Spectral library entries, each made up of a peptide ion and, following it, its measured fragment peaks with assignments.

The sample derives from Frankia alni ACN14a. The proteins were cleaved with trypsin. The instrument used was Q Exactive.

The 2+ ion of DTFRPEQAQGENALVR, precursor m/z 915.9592
ion at 157.108, 14 [y1-H2O]
ion at 158.092, 18 [y1-NH3]
ion at 175.119, 300 [y1]
ion at 216.898, 16
ion at 229.060, 21
ion at 257.161, 54 [y2-NH3]
ion at 272.171, 15
ion at 274.188, 17 [y2]
ion at 287.150, 55
ion at 346.140, 19 [b3-H2O]
ion at 355.159, 15 [internal PEQ]
ion at 458.311, 14 [y4]
ion at 492.258, 21 [a4]
ion at 520.253, 174 [b4]
ion at 555.323, 15 [y5-NH3]
ion at 572.351, 109 [y5]
ion at 630.282, 16 [b11²⁺]
ion at 647.826, 14 [y12-NH3²⁺]
ion at 656.335, 93 [y12²⁺]
ion at 687.303, 19 [b12²⁺]
ion at 714.318, 15 [b13-NH3²⁺]
ion at 722.824, 156 [b13²⁺]
ion at 725.873, 59 [y13-NH3²⁺]
ion at 729.028, 15
ion at 734.378, 16 [y13²⁺]
ion at 746.343, 119 [b6]
ion at 758.412, 52 [y7]
ion at 791.057, 13
ion at 791.398, 42
ion at 807.921, 65 [y14²⁺]
ion at 836.432, 56
ion at 849.439, 20 [y15-H2O²⁺]
ion at 858.445, 999 [y15²⁺]
ion at 874.397, 15 [b7]
ion at 885.448, 38
ion at 886.470, 68 [y8]
ion at 887.452, 14
ion at 893.449, 21
ion at 893.949, 87
ion at 898.443, 46
ion at 906.956, 211 [prec-H2O²⁺]
ion at 907.448, 442 [prec-NH3²⁺]
ion at 909.466, 42
ion at 909.790, 14
ion at 945.454, 32 [b8]
ion at 957.505, 72 [y9]
ion at 1068.553, 16 [y10-NH3]
ion at 1073.497, 45 [b9]
ion at 1085.577, 135 [y10]
ion at 1139.632, 56
ion at 1185.577, 19
ion at 1186.066, 34
ion at 1259.560, 93 [b11]
ion at 1281.631, 13
ion at 1294.653, 16 [y12-NH3]
ion at 1311.663, 385 [y12]
ion at 1373.593, 21 [b12]
ion at 1416.643, 16 [a13]
ion at 1444.659, 54 [b13]
ion at 1557.728, 52 [b14]
ion at 1628.793, 72 [a15]
ion at 1656.816, 119 [b15]
ion at 1657.798, 86
ion at 1674.808, 13
Posterior probability: 99%